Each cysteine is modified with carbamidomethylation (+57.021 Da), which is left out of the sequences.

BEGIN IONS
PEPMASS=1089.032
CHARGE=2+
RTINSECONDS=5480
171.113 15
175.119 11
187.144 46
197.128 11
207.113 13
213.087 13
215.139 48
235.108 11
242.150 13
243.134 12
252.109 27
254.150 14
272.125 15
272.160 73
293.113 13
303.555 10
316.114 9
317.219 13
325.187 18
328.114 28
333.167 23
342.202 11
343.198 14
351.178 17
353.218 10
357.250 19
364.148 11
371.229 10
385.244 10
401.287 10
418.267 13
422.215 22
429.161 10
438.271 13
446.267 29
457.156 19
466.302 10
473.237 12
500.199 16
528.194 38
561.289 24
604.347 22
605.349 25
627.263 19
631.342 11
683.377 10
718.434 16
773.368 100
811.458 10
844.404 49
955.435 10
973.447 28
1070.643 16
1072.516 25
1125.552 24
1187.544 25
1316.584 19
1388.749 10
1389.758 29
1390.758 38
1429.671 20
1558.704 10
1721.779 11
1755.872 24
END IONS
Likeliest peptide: TLGIAYELEDVEAPDDEAVK [very high]
Chemical formula: C95H149N21O37; Calculated mass: 2176.0423 Da; Explained intensity: 60%; Cleavages seen: 14 of 19; Protein: Pyruvate formate-lyase-activating enzyme (pflA, Q99WZ6); Residues: 216-235; Measured neutral mass: 2176.049 Da
Explained peaks:
- 171.113: internal-LG
- 187.144: a2
- 197.128: b2-H2O
- 207.113: internal-AY-CO
- 213.087: internal-PD
- 215.139: b2
- 235.108: internal-AY
- 242.150: internal-GIA
- 243.134: internal-EL
- 254.150: b3-H2O
- 272.160: b3
- 293.113: internal-YE
- 316.114: internal-DEA
- 317.219: y3
- 328.114: internal-PDD
- 357.250: a4
- 364.148: internal-AYE
- 385.244: b4
- 438.271: b5-H2O
- 457.156: internal-PDDE
- 528.194: internal-PDDEA
- 561.289: y5
- 627.263: internal-PDDEAV
- 773.368: y7
- 844.404: y8
- 955.435: y9-H2O
- 973.447: y9
- 1072.516: y10
- 1187.544: y11
- 1316.584: y12
- 1429.671: y13
- 1558.704: y14
- 1721.779: y15

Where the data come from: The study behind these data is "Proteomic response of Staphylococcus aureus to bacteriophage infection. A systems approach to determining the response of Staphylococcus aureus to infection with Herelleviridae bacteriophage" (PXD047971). The biological source of the sample is Staphylococcus aureus. Peptides were produced with trypsin as the protease. Instrument used: Q Exactive HF.